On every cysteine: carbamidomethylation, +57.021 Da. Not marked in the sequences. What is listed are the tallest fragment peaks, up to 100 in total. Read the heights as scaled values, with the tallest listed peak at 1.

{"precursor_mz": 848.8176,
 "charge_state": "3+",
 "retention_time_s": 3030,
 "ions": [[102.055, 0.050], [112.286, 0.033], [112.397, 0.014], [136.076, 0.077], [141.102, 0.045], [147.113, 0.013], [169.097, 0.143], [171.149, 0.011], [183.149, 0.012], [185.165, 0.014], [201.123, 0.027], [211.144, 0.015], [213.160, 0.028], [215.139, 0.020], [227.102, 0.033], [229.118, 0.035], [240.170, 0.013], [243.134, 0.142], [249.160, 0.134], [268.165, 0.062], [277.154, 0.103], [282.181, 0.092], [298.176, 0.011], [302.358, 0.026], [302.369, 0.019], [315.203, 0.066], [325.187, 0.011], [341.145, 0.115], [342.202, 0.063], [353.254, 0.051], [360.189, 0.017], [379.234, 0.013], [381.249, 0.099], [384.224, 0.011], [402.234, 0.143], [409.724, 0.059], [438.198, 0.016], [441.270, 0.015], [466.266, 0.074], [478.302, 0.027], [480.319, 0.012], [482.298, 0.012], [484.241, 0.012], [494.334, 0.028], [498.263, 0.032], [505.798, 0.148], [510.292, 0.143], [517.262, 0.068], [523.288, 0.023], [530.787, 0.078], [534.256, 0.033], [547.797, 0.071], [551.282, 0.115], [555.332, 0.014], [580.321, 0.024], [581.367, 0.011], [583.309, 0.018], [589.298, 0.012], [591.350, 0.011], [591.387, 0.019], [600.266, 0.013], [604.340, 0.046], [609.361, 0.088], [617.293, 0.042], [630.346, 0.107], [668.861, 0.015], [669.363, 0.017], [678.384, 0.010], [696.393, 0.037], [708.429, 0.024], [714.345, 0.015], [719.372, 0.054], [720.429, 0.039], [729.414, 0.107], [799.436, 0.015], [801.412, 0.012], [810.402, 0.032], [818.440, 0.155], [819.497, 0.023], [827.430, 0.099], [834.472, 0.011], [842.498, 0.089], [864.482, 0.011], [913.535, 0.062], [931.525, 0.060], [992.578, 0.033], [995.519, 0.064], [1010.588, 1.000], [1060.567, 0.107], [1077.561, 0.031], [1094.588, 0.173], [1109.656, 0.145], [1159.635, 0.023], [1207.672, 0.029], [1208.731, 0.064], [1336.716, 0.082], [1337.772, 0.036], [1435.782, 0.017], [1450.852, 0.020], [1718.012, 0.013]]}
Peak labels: 147.113 y1; 315.203 y3; 402.234 y4; 517.262 y5; 630.346 y6; 729.414 y7; 842.498 y8; 913.535 y9; 1010.588 y10; 505.798 y10^2; 1109.656 y11; 555.332 y11^2; 1208.731 y12; 1337.772 y13; 1450.852 y14; 1718.012 y17; 277.154 b2; 617.293 b5; 714.345 b6; 827.430 b7; 995.519 b9; 1094.588 b10; 1207.672 b11; 1336.716 b12; 1435.782 b13; 201.123 y2-17; 298.176 y3-17; 384.224 y4-18; 992.578 y10-18; 600.266 b5-17; 810.402 b7-17; 1077.561 b10-17; 249.160 a2; 589.298 a5; 799.436 a7; 141.102 internal-PA-28; 169.097 internal-PA; 183.149 internal-LP-28; 185.165 internal-VI-28; 211.144 internal-LP; 213.160 internal-VI; 215.139 internal-IE-28; 227.102 internal-PE; 229.118 internal-EV; 243.134 internal-IE; 268.165 internal-PAV; 282.181 internal-LPA; 325.187 internal-NPL; 341.145 internal-PEN; 342.202 internal-VIE; 379.234 internal-PLPA; 381.249 internal-LPAV; 438.198 internal-PENP; 441.270 internal-VIEV; 478.302 internal-PLPAV; 494.334 internal-PALVI; 510.292 internal-PAVIE; 551.282 internal-PENPL; 591.387 internal-PLPAVI; 609.361 internal-PAVIEV; 102.055 E immonium; 136.076 Y immonium
Possible peptides:
1. YLPENPLPAVIEVVPALVIDSPAK [confident]
Monoisotopic mass: 2543.4251 Da
Share of listed intensity explained: 78%
Precursor neutral mass: 2543.431 Da

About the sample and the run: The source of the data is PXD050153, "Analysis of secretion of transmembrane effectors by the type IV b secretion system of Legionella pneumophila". The analysed material came from Legionella pneumophila. Digested with trypsin. MS/MS on Q Exactive, fragmentation by HCD.